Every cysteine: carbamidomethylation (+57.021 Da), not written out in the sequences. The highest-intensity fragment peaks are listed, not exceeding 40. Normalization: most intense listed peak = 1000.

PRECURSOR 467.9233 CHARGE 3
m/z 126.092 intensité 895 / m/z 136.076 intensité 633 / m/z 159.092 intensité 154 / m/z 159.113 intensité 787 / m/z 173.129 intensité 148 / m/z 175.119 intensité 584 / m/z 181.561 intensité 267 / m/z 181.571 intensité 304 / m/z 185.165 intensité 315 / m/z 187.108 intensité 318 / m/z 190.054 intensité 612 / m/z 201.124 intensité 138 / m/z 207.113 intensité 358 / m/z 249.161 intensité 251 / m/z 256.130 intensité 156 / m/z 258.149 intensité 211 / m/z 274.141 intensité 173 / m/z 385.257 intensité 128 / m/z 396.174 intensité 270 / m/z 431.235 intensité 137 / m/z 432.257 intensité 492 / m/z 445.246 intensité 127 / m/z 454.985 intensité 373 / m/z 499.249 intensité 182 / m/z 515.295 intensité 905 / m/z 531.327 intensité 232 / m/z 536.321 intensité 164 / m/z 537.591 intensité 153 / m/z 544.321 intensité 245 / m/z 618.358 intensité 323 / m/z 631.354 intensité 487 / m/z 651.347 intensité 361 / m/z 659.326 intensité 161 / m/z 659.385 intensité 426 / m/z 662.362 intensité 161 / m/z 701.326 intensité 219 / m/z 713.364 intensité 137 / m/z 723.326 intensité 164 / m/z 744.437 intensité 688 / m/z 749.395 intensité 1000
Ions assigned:
- imm K(ac)-NH3, 126.092
- imm Y, 136.076
- y1, 175.119
- y3, 432.257
- y5, 618.358
- y4, 531.327
- b7, 713.364
- b4, 445.246
Proposed peptides: {"IPAYPGNASVSK[Acetyl]R": 0.99}
Modified residues: acetylation on K12 | Chemical formula: C62H100N18O19 | Intensity explained: 25% | Backbone bonds with an ion: 6 of 12 | Protein match: SMY2 homolog 2 (SYH1, Q02875)

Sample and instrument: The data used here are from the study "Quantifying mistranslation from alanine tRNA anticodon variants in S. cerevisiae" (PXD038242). The sample material stems from Saccharomyces cerevisiae. Protein cleavage by trypsin. Fragmentation by HCD; spectra measured on Orbitrap Eclipse.